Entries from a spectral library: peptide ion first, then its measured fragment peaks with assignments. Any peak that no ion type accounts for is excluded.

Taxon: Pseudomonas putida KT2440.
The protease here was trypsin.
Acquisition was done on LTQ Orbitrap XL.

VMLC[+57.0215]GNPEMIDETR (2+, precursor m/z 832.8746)
175.118 18 y1
203.121 28 a2
231.116 41 b2
276.168 4 y2
332.105 9 int C[+57.0215]GN
520.239 8 y4
764.363 4 y6
990.456 100 y8
1104.506 4 y9
1161.521 39 y10
1321.556 29 y11
1434.629 13 y12
Probability correct: 99%

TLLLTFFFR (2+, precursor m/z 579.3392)
86.097 27 Imm-L/I
175.119 4 y1
187.144 100 a2
199.180 9 int LL-CO
215.138 61 b2
227.175 4 int LL
328.223 18 b3
469.254 3 y3
616.318 10 y4
717.369 40 y5
830.452 36 y6
943.537 39 y7
Probability correct: 99%